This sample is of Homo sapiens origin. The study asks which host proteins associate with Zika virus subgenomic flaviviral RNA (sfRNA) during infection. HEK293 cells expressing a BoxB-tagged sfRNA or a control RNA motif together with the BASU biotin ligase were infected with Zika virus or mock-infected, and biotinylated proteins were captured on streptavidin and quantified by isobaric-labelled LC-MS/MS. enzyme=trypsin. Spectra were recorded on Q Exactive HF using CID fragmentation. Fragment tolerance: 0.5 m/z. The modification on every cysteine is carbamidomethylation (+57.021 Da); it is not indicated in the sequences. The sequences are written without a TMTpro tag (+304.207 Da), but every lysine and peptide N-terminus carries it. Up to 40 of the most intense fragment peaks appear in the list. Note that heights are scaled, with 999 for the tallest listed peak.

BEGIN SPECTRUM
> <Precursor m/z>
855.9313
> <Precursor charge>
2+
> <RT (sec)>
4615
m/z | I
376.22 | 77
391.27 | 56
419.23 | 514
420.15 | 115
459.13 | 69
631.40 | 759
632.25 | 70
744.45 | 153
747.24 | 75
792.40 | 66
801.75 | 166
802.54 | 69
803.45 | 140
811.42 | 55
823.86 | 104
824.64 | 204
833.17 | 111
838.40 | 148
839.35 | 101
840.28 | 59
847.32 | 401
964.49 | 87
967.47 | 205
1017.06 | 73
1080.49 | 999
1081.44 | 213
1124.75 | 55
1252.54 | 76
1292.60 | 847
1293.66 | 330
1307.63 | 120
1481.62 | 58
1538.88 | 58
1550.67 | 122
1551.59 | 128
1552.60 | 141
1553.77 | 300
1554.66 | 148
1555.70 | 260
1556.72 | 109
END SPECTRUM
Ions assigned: 391.27 -> a_1 | 419.23 -> b_1 | 420.15 -> b_1 13C | 459.13 -> y_4 | 631.40 -> b_3 | 632.25 -> b_3 13C | 744.45 -> b_4 | 747.24 -> y_6 | 847.32 -> precursor-H2O^2 | 964.49 -> b_6 | 967.47 -> y_8 | 1080.49 -> y_9 | 1081.44 -> y_9 13C | 1124.75 -> b_7 | 1252.54 -> b_8 | 1292.60 -> y_11 | 1293.66 -> y_11 13C
Assignment: NPDIGYCQGLNR (secure)
Formula: C66[13C]7H116N20[15N]2O23S
Theoretical neutral mass: 1709.8480 Da
Mass error: +0.0 ppm
Intensity explained: 64%
Bond coverage: 6 of 11
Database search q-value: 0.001
Taxon: Homo sapiens
Measured neutral mass: 1709.848 Da
Residues the ladder does not order: P2-D3, G5-Y6, G9-R12